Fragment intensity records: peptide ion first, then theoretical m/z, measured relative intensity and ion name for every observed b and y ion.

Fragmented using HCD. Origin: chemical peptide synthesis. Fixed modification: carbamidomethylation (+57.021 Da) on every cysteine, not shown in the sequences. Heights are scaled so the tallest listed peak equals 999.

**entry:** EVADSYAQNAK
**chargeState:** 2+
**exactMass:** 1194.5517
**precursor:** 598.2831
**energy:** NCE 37
MZ;rel_int;label
147.113;185;y1
218.150;172;y2
229.118;456;b2
300.155;27;b3
332.193;687;y3
347.680;30;y6++
460.251;329;y4
531.289;999;y5
694.352;479;y6
781.384;619;y7
896.411;432;y8
967.448;609;y9
//

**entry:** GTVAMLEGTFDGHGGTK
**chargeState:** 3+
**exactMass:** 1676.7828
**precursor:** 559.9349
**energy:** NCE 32
MZ;rel_int;label
147.113;188;y1
159.076;407;b2
248.160;49;y2
258.145;276;b3
278.646;36;y6++
305.182;67;y3
329.182;291;b4
336.159;32;y7++
362.203;326;y4
409.693;126;y8++
460.217;146;y9++
460.222;146;b5
488.728;366;y10++
499.262;146;y5
553.249;449;y11++
556.284;574;y6
609.791;554;y12++
671.311;556;y7
675.311;298;y13++
710.830;309;y14++
715.822;14;b15++
760.364;49;y15++
818.379;549;y8
919.427;226;y9
976.448;999;y10
1105.491;619;y11
1218.575;195;y12
1349.615;18;y13
//

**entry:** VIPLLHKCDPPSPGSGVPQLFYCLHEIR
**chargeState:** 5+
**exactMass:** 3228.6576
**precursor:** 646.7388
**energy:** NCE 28
MZ;rel_int;label
175.119;88;y1
213.160;240;b2
277.656;35;y4++
288.203;162;y2
310.213;27;b3
321.193;10;b8+++
334.198;17;y5++
414.213;41;y6++
417.246;120;y3
423.297;36;b4
492.587;961;y11+++
495.745;143;y7++
525.610;8;y12+++
536.381;25;b5
538.800;8;b9++
554.305;209;y4
569.279;173;y8++
624.986;33;y16+++
625.821;345;y9++
635.852;10;b11++
667.389;109;y5
673.440;14;b6
689.850;113;y10++
718.698;17;y19+++
738.377;999;y11++
747.401;7;b21+++
756.406;29;b14++
787.911;8;y12++
799.922;10;b15++
810.384;26;y21+++
827.419;175;y6
828.432;281;b16++
859.938;18;y14++
877.967;93;b17++
888.448;15;y15++
936.975;28;y16++
990.483;211;y7
1076.592;93;b9
1137.551;200;y8
1250.635;143;y9
1357.730;22;b12
1378.694;12;y10
1475.746;29;y11
//

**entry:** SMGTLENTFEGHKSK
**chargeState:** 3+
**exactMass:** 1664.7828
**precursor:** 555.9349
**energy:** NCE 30
MZ;rel_int;label
147.113;74;y1
219.080;190;b2
234.145;110;y2
276.101;38;b3
362.240;51;y3
377.149;9;b4
416.719;8;y7++
499.299;31;y4
524.265;71;y9++
556.320;428;y5
588.786;123;y10++
645.328;201;y11++
685.363;96;y6
695.852;91;y12++
724.362;999;y13++
789.883;44;y14++
832.431;103;y7
933.479;68;y8
1047.522;120;y9
1176.564;60;y10
1289.648;16;y11
//

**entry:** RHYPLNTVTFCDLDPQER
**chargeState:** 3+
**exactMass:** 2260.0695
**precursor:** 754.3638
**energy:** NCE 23
MZ;rel_int;label
175.119;50;y1
265.140;95;y4++
294.167;88;b2
304.162;43;y2
334.187;13;b5++
391.209;102;b6++
432.220;16;y3
441.733;500;b7++
457.231;245;b3
491.267;445;b8++
516.724;241;y8++
529.273;999;y4
541.791;668;b9++
590.259;218;y9++
615.325;150;b10++
640.782;260;y10++
644.300;560;y5
667.367;55;b5
690.317;30;y11++
695.340;320;b11++
740.840;30;y12++
752.854;591;b12++
757.384;288;y6
781.410;77;b6
797.862;13;y13++
809.396;380;b13++
866.909;727;b14++
872.411;493;y7
882.458;165;b7
902.930;121;y15++
979.465;33;b16++
981.526;339;b8
984.462;47;y16++
1032.442;602;y8
1043.986;38;b17++
1082.574;200;b9
1179.510;336;y9
1229.643;90;b10
1280.558;521;y10
1379.626;13;y11
//

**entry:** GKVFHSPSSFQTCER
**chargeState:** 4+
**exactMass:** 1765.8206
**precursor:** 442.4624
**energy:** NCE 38
MZ;rel_int;label
175.119;871;y1
186.124;418;b2
232.600;33;y3++
285.163;105;b5++
285.192;74;b3
304.162;396;y2
328.679;65;b6++
420.722;68;b8++
432.261;49;b4
464.192;835;y3
565.240;999;y4
569.319;207;b5
656.352;227;b6
693.298;110;y5
840.436;32;b8
927.468;114;b9
//

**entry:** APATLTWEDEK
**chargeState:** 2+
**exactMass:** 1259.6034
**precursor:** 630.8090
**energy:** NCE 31
MZ;rel_int;label
147.113;159;y1
169.097;999;b2
240.134;316;b3
276.155;369;y2
341.182;183;b4
391.182;275;y3
454.266;64;b5
520.225;247;y4
555.314;58;b6
595.290;499;y10++
706.304;385;y5
741.393;6;b7
807.352;733;y6
920.436;406;y7
985.463;43;b9
1021.484;587;y8
1092.521;535;y9
1189.573;49;y10
//

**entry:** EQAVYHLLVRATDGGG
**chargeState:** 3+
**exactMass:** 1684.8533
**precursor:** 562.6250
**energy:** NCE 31
MZ;rel_int;label
133.061;403;y2
190.082;74;y3
258.108;97;b2
305.109;47;y4
527.290;44;b9++
548.299;437;y11++
629.831;589;y12++
633.295;176;y7
679.365;309;y13++
714.883;999;y14++
732.363;391;y8
777.407;50;b14++
778.913;56;y15++
845.448;537;y9
958.532;461;y10
1095.591;84;y11
//

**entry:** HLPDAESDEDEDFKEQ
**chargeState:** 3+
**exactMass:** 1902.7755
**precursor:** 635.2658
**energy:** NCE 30
MZ;rel_int;label
147.076;286;y1
251.150;999;b2
267.637;39;b5++
276.119;119;y2
332.158;132;b6++
333.658;14;y5++
348.203;5;b3
375.674;57;b7++
398.180;7;y6++
404.214;606;y3
433.188;13;b8++
455.693;11;y7++
463.230;265;b4
497.709;12;b9++
534.267;658;b5
551.282;504;y4
555.223;7;b10++
663.310;635;b6
666.309;527;y5
750.342;186;b7
795.352;227;y6
865.369;380;b8
879.360;14;b15++
910.379;278;y7
994.411;114;b9
1039.422;62;y8
1109.438;131;b10
1154.448;29;y9
1238.481;13;b11
1241.480;25;y10
1353.508;59;b12
1500.576;20;b13
//

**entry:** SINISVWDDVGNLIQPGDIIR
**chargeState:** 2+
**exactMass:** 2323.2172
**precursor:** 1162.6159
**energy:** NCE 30
MZ;rel_int;label
175.119;52;y1
201.123;102;b2
288.203;48;y2
315.166;427;b3
401.287;122;y3
428.250;91;b4
515.282;73;b5
573.336;24;y5
614.351;37;b6
670.388;999;y6
798.447;347;y7
800.430;53;b7
911.531;150;y8
1024.615;65;y9
1129.552;30;b10
1138.658;45;y10
1195.679;306;y11
1294.748;91;y12
1409.775;86;y13
1413.701;32;b13
1524.802;156;y14
1526.785;52;b14
1710.881;254;y15
1896.981;50;y17
//

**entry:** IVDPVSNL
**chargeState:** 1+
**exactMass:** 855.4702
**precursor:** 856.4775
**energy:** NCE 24
MZ;rel_int;label
213.160;4;b2
246.145;4;y2
328.187;52;b3
333.177;43;y3
425.239;87;b4
432.245;8;y4
524.308;341;b5
529.298;999;y5
611.340;222;b6
644.325;513;y6
725.383;262;b7
743.393;32;y7
//

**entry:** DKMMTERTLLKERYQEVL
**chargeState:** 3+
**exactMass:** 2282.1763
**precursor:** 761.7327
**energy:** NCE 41
MZ;rel_int;label
132.102;604;y1
244.129;999;b2
375.170;555;b3
774.449;256;y12++
889.494;344;y14++
898.463;249;b14++
936.479;279;y7
955.014;465;y15++
1020.534;834;y16++
1027.014;232;b16++
1177.658;271;y9
//